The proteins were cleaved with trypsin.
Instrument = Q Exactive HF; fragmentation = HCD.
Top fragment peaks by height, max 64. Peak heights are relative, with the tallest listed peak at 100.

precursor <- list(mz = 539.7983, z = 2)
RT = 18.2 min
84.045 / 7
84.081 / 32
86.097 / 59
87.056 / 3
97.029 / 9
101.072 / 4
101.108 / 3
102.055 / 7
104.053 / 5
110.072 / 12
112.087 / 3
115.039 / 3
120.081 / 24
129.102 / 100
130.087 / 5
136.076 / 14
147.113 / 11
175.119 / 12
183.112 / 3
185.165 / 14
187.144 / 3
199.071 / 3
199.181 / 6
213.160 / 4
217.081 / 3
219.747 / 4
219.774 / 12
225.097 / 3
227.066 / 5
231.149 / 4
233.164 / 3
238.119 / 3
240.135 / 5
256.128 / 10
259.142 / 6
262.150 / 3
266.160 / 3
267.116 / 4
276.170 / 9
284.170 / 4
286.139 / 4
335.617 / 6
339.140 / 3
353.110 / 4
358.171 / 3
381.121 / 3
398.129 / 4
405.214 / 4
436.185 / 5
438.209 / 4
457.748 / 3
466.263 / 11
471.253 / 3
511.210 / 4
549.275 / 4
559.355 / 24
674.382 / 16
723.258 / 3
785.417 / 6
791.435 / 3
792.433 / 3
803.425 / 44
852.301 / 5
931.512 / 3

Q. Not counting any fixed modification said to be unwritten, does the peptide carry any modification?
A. Yes, as follows: deamidation on N4.

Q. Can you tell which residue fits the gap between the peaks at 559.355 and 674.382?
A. The spacing comes out at 115.027. That corresponds to asparagine (N) with deamidation, residue mass 115.027.

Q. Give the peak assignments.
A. 175.119 y1 +R | 559.355 y5 | 674.382 y6 +N[Deamidated] | 931.512 y8 +KE | 466.263 y8^2 | 276.170 b2 +FK | 405.214 b3 +E | 803.425 b7 | 457.748 y8-17^2 | 259.142 b2-17 | 785.417 b7-18 | 286.139 int. N[Deamidated]GL | 84.045 immonium E-18 | 84.081 immonium K-17 | 86.097 immonium L/I | 101.108 immonium K | 102.055 immonium E | 112.087 immonium R-17 | 120.081 immonium F

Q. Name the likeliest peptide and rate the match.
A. FKEN[Deamidated]GLITR [very high, 99%]